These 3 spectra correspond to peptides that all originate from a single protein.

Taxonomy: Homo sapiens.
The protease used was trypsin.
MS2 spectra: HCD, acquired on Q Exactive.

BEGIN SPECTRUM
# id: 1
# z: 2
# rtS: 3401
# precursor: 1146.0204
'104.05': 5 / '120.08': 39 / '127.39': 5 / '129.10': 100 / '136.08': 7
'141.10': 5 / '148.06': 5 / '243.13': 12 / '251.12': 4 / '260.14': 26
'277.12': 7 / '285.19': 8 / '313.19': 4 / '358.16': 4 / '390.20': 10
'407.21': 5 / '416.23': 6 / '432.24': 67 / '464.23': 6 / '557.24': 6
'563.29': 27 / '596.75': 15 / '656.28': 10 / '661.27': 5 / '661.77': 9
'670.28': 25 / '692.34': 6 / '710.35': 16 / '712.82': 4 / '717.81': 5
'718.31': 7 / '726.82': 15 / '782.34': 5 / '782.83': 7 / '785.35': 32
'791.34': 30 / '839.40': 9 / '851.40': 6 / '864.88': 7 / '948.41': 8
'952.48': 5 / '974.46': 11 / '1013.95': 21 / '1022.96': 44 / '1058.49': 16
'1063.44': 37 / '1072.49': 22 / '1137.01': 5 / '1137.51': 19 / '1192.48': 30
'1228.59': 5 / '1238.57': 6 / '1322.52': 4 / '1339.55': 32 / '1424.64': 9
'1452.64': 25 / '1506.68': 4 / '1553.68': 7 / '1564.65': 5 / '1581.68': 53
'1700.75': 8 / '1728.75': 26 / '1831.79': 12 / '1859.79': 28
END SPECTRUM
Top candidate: NNDGRIDYDEFLEFMKGVE
How sure: 0.99
Marked peaks: 148.06 y1; 432.24 y4; 563.29 y5; 710.35 y6; 839.40 y7; 952.48 y8; 1228.59 y10; 1506.68 y12; 974.46 y16++; 557.24 b5; 785.35 b7; 948.41 b8; 1063.44 b9; 1192.48 b10; 596.75 b10++; 1339.55 b11; 670.28 b11++; 1452.64 b12; 726.82 b12++; 1581.68 b13; 791.34 b13++; 1728.75 b14; 864.88 b14++; 1859.79 b15; 1022.96 b17++; 1072.49 b18++; 692.34 y6-H2O; 1322.52 b11-NH3; 661.27 b11-H2O++; 661.77 b11-NH3++; 717.81 b12-H2O++; 718.31 b12-NH3++; 1564.65 b13-NH3; 782.34 b13-H2O++; 782.83 b13-NH3++; 1013.95 b17-H2O++; 1424.64 a12; 1553.68 a13; 1700.75 a14; 1831.79 a15; 1137.01 parent-H2O++; 1137.51 parent-NH3++; 243.13 int(LE); 260.14 int(MK); 277.12 int(EF); 285.19 int(KGV); 390.20 int(EFL); 407.21 int(FMK); 416.23 int(MKGV); 464.23 int(FMKG); 104.05 imm M; 120.08 imm F; 136.08 imm Y

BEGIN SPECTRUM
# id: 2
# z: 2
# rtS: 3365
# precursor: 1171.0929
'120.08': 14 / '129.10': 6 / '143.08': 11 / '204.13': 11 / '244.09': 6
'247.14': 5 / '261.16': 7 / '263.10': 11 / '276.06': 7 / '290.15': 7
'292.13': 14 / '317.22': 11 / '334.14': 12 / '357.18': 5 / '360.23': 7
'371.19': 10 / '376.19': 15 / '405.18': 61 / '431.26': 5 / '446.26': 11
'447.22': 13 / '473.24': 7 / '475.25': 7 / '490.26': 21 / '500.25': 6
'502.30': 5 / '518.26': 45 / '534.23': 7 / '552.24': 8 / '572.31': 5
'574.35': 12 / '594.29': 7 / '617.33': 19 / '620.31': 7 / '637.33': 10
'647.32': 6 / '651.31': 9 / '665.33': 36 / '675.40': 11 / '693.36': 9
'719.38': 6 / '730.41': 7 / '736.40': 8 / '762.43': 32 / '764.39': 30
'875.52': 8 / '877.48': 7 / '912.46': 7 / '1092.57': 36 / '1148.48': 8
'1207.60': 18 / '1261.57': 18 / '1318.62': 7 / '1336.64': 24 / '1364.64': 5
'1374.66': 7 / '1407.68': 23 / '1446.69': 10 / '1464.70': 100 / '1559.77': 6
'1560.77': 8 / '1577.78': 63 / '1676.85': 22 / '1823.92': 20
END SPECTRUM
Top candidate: AAFDIFVLGAEDGC[+57.0215]ISTKELGK
How sure: 0.99
Marked peaks: 204.13 y2; 317.22 y3; 446.26 y4; 574.35 y5; 675.40 y6; 762.43 y7; 875.52 y8; 1092.57 y10; 1207.60 y11; 1336.64 y12; 1407.68 y13; 1464.70 y14; 1577.78 y15; 1676.85 y16; 1823.92 y17; 912.46 y17++; 143.08 b2; 290.15 b3; 405.18 b4; 518.26 b5; 665.33 b6; 764.39 b7; 877.48 b8; 129.10 y1-H2O; 1318.62 y12-H2O; 1446.69 y14-H2O; 1559.77 y15-H2O; 500.25 b5-H2O; 647.32 b6-H2O; 490.26 a5; 637.33 a6; 736.40 a7; 247.14 int(FV); 261.16 int(IF); 263.10 int(FD); 334.14 int(AFD); 360.23 int(IFV); 371.19 int(LGAE); 376.19 int(FDI); 447.22 int(AFDI); 475.25 int(DIFV); 120.08 imm F; 1560.77 y15-H2O M+1

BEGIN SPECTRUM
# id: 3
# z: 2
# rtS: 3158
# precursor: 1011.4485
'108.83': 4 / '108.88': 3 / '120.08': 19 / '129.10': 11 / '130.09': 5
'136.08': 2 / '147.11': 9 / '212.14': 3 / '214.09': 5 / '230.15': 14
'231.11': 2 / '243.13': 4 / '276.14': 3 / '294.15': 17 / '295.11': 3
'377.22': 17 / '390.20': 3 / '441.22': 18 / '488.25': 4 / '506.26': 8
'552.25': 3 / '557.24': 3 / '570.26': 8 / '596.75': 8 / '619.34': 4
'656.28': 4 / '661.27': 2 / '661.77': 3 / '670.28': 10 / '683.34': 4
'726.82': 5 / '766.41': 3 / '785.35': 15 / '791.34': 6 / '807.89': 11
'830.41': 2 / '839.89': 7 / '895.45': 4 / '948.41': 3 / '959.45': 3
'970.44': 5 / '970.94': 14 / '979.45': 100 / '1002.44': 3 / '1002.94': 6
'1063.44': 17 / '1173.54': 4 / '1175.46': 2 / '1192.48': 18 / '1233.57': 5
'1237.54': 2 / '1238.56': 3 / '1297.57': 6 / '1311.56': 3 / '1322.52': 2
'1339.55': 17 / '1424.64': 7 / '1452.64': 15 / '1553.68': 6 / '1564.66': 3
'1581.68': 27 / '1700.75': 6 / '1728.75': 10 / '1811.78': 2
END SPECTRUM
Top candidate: NNDGRIDYDEFLEFM[+15.9949]K
How sure: 0.99
Marked peaks: 147.11 y1; 294.15 y2; 441.22 y3; 570.26 y4; 683.34 y5; 830.41 y6; 959.45 y7; 1237.54 y9; 839.89 y13++; 557.24 b5; 785.35 b7; 948.41 b8; 1063.44 b9; 1192.48 b10; 596.75 b10++; 1339.55 b11; 670.28 b11++; 1452.64 b12; 726.82 b12++; 1581.68 b13; 791.34 b13++; 1728.75 b14; 129.10 y1-H2O; 130.09 y1-NH3; 230.15 y2-CH4SO; 276.14 y2-H2O; 377.22 y3-CH4SO; 506.26 y4-CH4SO; 552.25 y4-H2O; 619.34 y5-CH4SO; 766.41 y6-CH4SO; 895.45 y7-CH4SO; 1173.54 y9-CH4SO; 807.89 y13-CH4SO++; 1175.46 b10-NH3; 1322.52 b11-NH3; 661.27 b11-H2O++; 661.77 b11-NH3++; 1564.66 b13-NH3; 1811.78 b15-CH4SO; 1311.56 a11; 1424.64 a12; 1553.68 a13; 1700.75 a14; 979.45 parent-CH4SO++; 1002.44 parent-H2O++; 1002.94 parent-NH3++; 243.13 int(LE); 295.11 int(FM[+15.9949]); 390.20 int(EFL); 120.08 imm F; 136.08 imm Y

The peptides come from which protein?
Troponin C, slow skeletal and cardiac muscles (TNNC1, P63316).

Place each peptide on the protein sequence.
AAFDIFVLGAEDGCISTKELGK (22-43), NNDGRIDYDEFLEFMK (143-158), NNDGRIDYDEFLEFMKGVE (143-161).

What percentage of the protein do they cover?
Sequence coverage: 41/161 residues, 25%.